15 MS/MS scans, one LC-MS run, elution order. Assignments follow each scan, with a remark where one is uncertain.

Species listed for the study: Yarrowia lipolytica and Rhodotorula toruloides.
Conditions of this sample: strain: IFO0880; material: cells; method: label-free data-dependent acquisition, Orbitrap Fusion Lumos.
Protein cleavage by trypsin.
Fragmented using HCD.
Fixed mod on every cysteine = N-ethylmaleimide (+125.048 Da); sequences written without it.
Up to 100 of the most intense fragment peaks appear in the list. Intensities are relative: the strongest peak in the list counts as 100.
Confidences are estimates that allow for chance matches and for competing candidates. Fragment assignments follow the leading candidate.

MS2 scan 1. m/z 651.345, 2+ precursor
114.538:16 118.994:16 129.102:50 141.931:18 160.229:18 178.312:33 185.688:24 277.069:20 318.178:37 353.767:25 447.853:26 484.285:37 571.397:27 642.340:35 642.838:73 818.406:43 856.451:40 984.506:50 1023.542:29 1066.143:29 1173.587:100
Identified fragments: y(3) +NGK 318.178; y(8) 818.406; y(13) 1173.587; b(6) 484.285; b(10) 856.451; b(11) +Q 984.506; y(1)-H2O 129.102; precursor-H2O++ 642.340; precursor-NH3++ 642.838
Call: KGGAAVSDAVQNGK, high
Calculated monoisotopic mass: 1300.6735 Da; Explained intensity: 62%; Protein: BY PROTMAP: gi|472580369|gb|EMS18176.1| single-stranded DNA binding protein [Rhodosporidium toruloides NP11] gi|647402897|emb|CDR49083.1| RHTO0S23e00276g1_1 [Rhodosporidium toruloides] (FGENESH: predicted gene_5.184, A0A0K3CD13)

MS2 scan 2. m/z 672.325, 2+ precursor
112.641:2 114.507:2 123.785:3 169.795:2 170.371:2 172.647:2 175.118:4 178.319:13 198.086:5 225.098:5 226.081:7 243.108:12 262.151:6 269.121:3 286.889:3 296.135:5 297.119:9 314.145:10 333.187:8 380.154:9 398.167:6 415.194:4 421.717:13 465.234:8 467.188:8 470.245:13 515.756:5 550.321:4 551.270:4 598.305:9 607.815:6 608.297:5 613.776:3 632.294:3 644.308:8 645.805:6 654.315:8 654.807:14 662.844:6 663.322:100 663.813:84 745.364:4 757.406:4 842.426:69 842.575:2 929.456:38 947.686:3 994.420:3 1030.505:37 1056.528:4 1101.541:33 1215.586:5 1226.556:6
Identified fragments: y(1) +R 175.118; y(2) +S 262.151; y(3) +A 333.187; y(4) +H 470.245; y(5) +Q 598.305; y(7) +PF 842.426; y(7)++ 421.717; y(8) +S 929.456; y(8)++ 465.234; y(9) +T 1030.505; y(9)++ 515.756; y(10) +A 1101.541; y(10)++ 551.270; y(11) +N 1215.586; y(11)++ 608.297; b(2) +QN 243.108; b(3) +A 314.145; b(4) +T 415.194; b(2)-H2O 225.098; b(2)-NH3 226.081; b(3)-H2O 296.135; b(3)-NH3 297.119; b(4)-NH3 398.167; precursor-H2O++ 663.322; precursor-NH3++ 663.813
Call: QNATSPFQHASR, very high
Calculated monoisotopic mass: 1342.6378 Da; Explained intensity: 78%

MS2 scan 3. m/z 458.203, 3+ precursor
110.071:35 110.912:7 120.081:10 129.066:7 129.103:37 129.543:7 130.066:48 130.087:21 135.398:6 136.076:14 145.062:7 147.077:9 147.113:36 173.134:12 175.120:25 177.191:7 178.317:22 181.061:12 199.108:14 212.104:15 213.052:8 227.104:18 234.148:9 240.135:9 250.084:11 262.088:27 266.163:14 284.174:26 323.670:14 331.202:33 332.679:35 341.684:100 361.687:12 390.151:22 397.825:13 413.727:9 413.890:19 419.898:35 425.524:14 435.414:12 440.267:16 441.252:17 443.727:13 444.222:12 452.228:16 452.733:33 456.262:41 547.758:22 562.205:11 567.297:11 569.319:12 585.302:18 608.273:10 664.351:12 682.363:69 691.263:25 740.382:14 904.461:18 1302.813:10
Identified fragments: y(1) +K 147.113; y(2) +H 284.174; y(4) +TA 456.262; y(5) +E 585.302; y(6) +P 682.363; y(6)++ 341.684; b(2) +NM(ox) 262.088; b(3) +Q 390.151; b(5) +WD 691.263; y(1)-H2O 129.103; y(1)-NH3 130.087; y(2)-H2O 266.163; y(5)-H2O 567.297; y(6)-H2O 664.351; y(6)-H2O++ 332.679; y(9)-NH3++ 547.758; int(PE-CO) 199.108; int(PE) 227.104; imm(H) 110.071
Call: NM(ox)QWDPETAHK, very high
Calculated monoisotopic mass: 1371.5877 Da; Explained intensity: 50%

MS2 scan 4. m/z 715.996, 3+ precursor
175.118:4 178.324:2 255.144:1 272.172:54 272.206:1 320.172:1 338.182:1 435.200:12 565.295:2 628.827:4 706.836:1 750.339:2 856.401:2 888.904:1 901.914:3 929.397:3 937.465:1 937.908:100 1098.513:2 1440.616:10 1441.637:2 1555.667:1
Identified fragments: y(1) +R 175.118; y(2) +P 272.172; y(16)++ 856.401; b(2) +RY 320.172; b(3) +D 435.200; b(14)++ 750.339; b(17)++ +PYD 937.908; y(2)-NH3 255.144; b(17)-NH3++ 929.397
Call: RYDAYGGGPGYGERPYDPR, high
Calculated monoisotopic mass: 2144.9664 Da; Explained intensity: 85%; Protein: BY PROTMAP: gi|472582411|gb|EMS20097.1| transformer-SR ribonucleoprotein [Rhodosporidium toruloides NP11] gi|647402461|emb|CDR48717.1| RHTO0S19e03136g1_1 [Rhodosporidium toruloides] (FGENESH: predicted gene_13.265, A0A0K3CLN8)

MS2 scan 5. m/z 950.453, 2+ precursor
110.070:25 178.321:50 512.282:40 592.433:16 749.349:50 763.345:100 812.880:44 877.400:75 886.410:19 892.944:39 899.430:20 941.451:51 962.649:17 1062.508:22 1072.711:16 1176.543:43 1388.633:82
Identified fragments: y(4) 512.282; y(16)++ 892.944; b(9) 899.430; b(10) +Y 1062.508; b(11) +N 1176.543; b(13) +PD 1388.633; b(14)++ +H 763.345; b(15)++ +V 812.880; b(16)++ +E 877.400; precursor-H2O++ 941.451; imm(H) 110.070
Call: DLSRPMAAGYNPDHVEK, very high
Calculated monoisotopic mass: 1898.8945 Da; Explained intensity: 76%

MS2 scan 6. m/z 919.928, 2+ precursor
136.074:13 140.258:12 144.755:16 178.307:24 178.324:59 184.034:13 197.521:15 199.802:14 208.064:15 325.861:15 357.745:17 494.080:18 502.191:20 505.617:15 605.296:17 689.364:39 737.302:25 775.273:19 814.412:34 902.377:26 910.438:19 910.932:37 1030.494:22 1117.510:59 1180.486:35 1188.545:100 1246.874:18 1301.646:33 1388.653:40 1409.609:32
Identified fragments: y(8) 814.412; y(10) +TD 1030.494; y(11) +S 1117.510; y(12) +A 1188.545; y(13) +I 1301.646; y(14) +S 1388.653; precursor-H2O++ 910.932; imm(Y) 136.074
Call: ESAYSIASTDTGHSLGSR, high
Calculated monoisotopic mass: 1837.8442 Da; Explained intensity: 41%

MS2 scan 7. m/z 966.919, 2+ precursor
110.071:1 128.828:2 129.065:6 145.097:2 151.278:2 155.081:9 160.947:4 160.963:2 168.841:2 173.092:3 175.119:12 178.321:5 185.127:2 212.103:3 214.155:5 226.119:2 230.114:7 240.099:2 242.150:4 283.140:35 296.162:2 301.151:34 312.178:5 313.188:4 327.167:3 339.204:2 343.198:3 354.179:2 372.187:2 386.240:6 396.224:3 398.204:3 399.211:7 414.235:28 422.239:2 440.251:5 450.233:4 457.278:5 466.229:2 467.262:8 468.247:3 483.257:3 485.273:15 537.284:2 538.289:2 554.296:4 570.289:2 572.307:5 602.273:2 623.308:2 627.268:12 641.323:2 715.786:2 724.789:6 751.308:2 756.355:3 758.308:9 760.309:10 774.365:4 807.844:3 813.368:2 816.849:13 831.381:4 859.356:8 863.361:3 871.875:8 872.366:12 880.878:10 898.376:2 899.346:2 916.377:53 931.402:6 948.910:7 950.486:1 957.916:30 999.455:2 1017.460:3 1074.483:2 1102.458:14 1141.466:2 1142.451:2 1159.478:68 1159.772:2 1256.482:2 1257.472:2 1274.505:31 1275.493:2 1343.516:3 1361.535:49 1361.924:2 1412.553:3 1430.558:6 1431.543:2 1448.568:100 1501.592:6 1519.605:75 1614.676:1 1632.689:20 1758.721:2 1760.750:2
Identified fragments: y(1) +R 175.119; y(2) +H 312.178; y(3) +S 399.211; y(4) +C 627.268; y(5) +M 758.308; y(6) +T 859.356; y(7) +G 916.377; y(8) +W 1102.458; y(9) +G 1159.478; y(10) +D 1274.505; y(11) +S 1361.535; y(12) +S 1448.568; y(12)++ 724.789; y(13) +A 1519.605; y(13)++ 760.309; y(14) +L 1632.689; y(14)++ 816.849; y(15) +Q 1760.750; y(15)++ 880.878; y(16)++ +T 931.402; b(2) +AT 173.092; b(3) +Q 301.151; b(4) +L 414.235; b(5) +A 485.273; b(6) +S 572.307; b(8) +SD 774.365; b(9) +G 831.381; b(10) +W 1017.460; b(11) +G 1074.483; b(16) 1758.721; y(7)-NH3 899.346; y(9)-H2O 1141.466; y(9)-NH3 1142.451; y(10)-NH3 1257.472; y(11)-H2O 1343.516; y(12)-H2O 1430.558; y(12)-NH3 1431.543; y(12)-H2O++ 715.786; y(13)-H2O 1501.592; y(13)-H2O++ 751.308; y(14)-H2O 1614.676; y(14)-H2O++ 807.844; y(15)-H2O++ 871.875; y(15)-NH3++ 872.366; b(2)-H2O 155.081; b(3)-H2O 283.140; b(4)-H2O 396.224; b(5)-H2O 467.262; b(5)-NH3 468.247; b(6)-H2O 554.296; b(7)-H2O 641.323; b(8)-H2O 756.355; b(9)-H2O 813.368; b(10)-H2O 999.455; a(2) 145.097; a(4) 386.240; a(5) 457.278; precursor-H2O++ 957.916; int(LA) 185.127; int(TQ-H2O) 212.103; int(QL-CO) 214.155; int(TQ) 230.114; int(QL) 242.150; int(QLA) 313.188; int(TQL) 343.198; imm(H) 110.071
Call: ATQLASSDGWGTMCSHR, very high
Calculated monoisotopic mass: 1931.8254 Da; Explained intensity: 90%

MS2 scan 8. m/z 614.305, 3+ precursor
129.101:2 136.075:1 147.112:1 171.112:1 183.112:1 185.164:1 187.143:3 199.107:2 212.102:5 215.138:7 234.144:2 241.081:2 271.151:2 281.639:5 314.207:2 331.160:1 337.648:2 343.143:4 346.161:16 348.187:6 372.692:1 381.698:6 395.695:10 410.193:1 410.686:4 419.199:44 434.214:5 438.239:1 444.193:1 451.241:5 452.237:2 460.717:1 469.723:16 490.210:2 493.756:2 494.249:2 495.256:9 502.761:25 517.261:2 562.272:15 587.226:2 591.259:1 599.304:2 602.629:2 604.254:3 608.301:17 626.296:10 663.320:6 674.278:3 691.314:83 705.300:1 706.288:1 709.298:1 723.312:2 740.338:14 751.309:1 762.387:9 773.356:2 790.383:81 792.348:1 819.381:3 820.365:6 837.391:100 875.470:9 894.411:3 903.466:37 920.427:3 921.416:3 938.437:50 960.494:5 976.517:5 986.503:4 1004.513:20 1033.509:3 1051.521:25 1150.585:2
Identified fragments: y(1) +K 147.112; y(2) +S 234.144; y(3) +N 348.187; y(4) +F 495.256; y(5) +M 626.296; y(6) +N 740.338; y(7) +P 837.391; y(7)++ 419.199; y(8) +T 938.437; y(8)++ 469.723; y(9) +I 1051.521; y(10) +V 1150.585; b(2) +RN 271.151; b(3) +Y 434.214; b(4) +Q 562.272; b(4)++ 281.639; b(5) +E 691.314; b(5)++ 346.161; b(6) +V 790.383; b(6)++ 395.695; b(7) +I 903.466; b(7)++ 452.237; b(8) +T 1004.513; b(8)++ 502.761; y(1)-H2O 129.101; y(3)-NH3 331.160; y(6)-NH3 723.312; y(7)-H2O 819.381; y(7)-NH3 820.365; y(7)-H2O++ 410.193; y(7)-NH3++ 410.686; y(8)-H2O 920.427; y(8)-NH3 921.416; y(8)-H2O++ 460.717; y(9)-H2O 1033.509; y(9)-H2O++ 517.261; b(5)-NH3++ 337.648; b(6)-NH3 773.356; b(8)-H2O 986.503; b(8)-H2O++ 493.756; b(8)-NH3++ 494.249; b(10)-H2O++ 599.304; a(5) 663.320; a(6) 762.387; a(7) 875.470; a(8) 976.517; int(TP-CO) 171.112; int(IT-CO) 187.143; int(TP) 199.107; int(PN) 212.102; int(IT) 215.138; int(VIT) 314.207; int(PNM) 343.143; int(TPNM) 444.193; int(PNMF) 490.210; int(PNMFN) 604.254; imm(Y) 136.075
Call: RNYQEVITPNMFNSK, very high
Calculated monoisotopic mass: 1839.8938 Da; Explained intensity: 92%

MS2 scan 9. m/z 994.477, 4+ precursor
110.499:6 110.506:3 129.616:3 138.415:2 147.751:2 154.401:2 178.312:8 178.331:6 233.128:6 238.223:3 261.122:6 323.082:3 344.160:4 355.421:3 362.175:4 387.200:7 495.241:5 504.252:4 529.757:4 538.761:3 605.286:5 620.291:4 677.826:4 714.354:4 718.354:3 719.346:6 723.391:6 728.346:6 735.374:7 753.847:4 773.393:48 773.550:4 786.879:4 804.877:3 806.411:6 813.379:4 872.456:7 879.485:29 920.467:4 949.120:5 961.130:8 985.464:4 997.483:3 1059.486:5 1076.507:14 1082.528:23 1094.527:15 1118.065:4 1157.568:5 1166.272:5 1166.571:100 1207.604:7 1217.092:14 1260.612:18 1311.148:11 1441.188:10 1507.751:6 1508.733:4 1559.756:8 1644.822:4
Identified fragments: y(8) 773.393; y(8)++ 387.200; y(9) +V 872.456; y(12) +STF 1207.604; y(15) +ATQ 1507.751; y(16) +H 1644.822; y(21)++ 1082.528; y(22)++ +A 1118.065; y(23)++ +P 1166.571; y(24)++ +T 1217.092; y(25)++ +S 1260.612; y(26)++ +T 1311.148; y(28)++ +PY 1441.188; y(28)+++ 961.130; b(6) 735.374; b(7) +A 806.411; b(8) +N 920.467; b(9)++ +S 504.252; b(10) +S 1094.527; b(12)++ +PY 677.826; b(13)++ +T 728.346; y(23)-H2O++ 1157.568; b(6)-NH3 718.354; b(9)-H2O++ 495.241; b(10)-H2O 1076.507; b(10)-H2O++ 538.761; b(13)-H2O++ 719.346; b(15)-H2O++ 813.379; int(PY-CO) 233.128; int(PY) 261.122; int(AQSG) 344.160
Call: QQHDLLANSSPYTSTPAPTASYHATQSTFVPASAQSGR, high
Calculated monoisotopic mass: 3973.8831 Da; Explained intensity: 72%

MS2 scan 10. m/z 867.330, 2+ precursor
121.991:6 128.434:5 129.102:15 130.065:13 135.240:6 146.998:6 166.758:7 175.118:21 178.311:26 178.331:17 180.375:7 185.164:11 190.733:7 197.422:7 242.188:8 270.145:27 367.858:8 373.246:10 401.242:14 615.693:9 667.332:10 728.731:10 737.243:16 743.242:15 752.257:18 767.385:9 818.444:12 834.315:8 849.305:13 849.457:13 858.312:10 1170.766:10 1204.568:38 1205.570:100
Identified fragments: nothing assigned
Call: no confident match

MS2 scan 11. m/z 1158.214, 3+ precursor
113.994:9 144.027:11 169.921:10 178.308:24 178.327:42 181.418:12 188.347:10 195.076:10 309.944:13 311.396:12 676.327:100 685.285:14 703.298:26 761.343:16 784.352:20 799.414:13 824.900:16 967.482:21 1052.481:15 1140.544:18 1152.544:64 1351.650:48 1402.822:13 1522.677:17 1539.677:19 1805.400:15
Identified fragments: y(13) 1351.650; y(13)++ 676.327; y(16)++ +PLS 824.900; y(19)++ +PST 967.482; b(13) 1539.677; b(13)-NH3 1522.677; b(13)-H2O++ 761.343; b(19)-H2O++ 1052.481; precursor-NH3+++ 1152.544
Call: QPAFNRPFESYSDPSTPLSPPNAPYANHAGSR, low

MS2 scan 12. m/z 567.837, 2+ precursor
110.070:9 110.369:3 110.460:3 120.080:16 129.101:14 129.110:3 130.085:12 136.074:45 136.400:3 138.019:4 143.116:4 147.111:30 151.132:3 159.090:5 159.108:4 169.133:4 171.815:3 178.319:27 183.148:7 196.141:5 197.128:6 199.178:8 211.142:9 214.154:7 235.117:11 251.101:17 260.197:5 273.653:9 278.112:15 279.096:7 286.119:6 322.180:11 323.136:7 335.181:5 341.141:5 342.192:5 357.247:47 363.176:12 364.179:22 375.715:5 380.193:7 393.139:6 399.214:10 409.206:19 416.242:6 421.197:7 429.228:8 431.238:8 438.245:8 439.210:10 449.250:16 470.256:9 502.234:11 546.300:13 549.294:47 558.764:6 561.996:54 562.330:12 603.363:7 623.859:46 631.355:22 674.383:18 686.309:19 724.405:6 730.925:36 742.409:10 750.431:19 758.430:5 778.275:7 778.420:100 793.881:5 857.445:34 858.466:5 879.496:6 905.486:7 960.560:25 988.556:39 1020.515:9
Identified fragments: y(1) +K 147.111; y(2) +L 260.197; y(3) +P 357.247; y(7) 879.496; b(5) 631.355; b(6) +F 778.420; b(7)++ +P 438.245; b(8) +L 988.556; y(1)-H2O 129.101; y(1)-NH3 130.085; a(5) 603.363; a(6) 750.431; a(8) 960.560; imm(F) 120.080
Call: VRDFLFPLK, moderate

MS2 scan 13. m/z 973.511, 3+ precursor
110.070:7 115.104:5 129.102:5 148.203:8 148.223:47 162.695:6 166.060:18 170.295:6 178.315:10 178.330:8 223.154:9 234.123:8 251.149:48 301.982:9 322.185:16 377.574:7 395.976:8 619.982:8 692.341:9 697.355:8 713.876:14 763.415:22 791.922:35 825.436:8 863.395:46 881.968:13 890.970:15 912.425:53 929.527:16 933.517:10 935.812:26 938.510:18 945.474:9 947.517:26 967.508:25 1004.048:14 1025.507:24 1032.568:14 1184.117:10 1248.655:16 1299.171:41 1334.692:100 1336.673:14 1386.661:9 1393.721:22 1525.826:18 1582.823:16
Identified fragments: y(7) 692.341; y(9) +GY 912.425; y(10) +I 1025.507; y(13) +PTL 1336.673; y(14) +G 1393.721; y(14)++ 697.355; y(24)++ 1184.117; y(25)++ +E 1248.655; y(26)++ +T 1299.171; y(27)++ +A 1334.692; y(28)+++ +H 935.812; b(2) +IH 251.149; b(3) +A 322.185; b(14)++ 713.876; b(15) +V 1525.826; b(15)++ 763.415; b(16) +G 1582.823; b(16)++ 791.922; b(18)++ +PT 890.970; b(19)++ +L 947.517; b(20)++ +I 1004.048; b(21)++ +G 1032.568; y(1)-H2O 129.102; b(18)-H2O++ 881.968; b(19)-H2O++ 938.510; a(2) 223.154; precursor-H2O+++ 967.508; imm(H) 110.070
Call: IHATEGGIRGLYTGVGPTLIGYSMQGAAK, high
Calculated monoisotopic mass: 2917.5120 Da; Explained intensity: 72%

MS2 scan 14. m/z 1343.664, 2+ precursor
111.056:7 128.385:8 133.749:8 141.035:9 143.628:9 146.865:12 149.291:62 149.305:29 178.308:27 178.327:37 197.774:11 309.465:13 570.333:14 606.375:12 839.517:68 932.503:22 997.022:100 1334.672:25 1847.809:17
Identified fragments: y(5) 570.333; y(7) +LR 839.517; y(19)++ 932.503; y(20)++ +E 997.022; b(19) 1847.809
Call: SWFGTDEGAGGVASPIAEDLRPLQGR, low

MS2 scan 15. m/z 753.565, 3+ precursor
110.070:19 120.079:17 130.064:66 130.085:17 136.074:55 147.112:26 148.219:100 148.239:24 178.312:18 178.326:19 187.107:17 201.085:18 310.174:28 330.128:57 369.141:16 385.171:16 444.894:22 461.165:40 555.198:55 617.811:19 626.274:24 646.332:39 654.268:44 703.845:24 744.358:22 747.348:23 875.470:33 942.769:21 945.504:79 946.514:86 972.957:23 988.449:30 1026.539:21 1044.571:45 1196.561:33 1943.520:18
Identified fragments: nothing assigned
Call: unassigned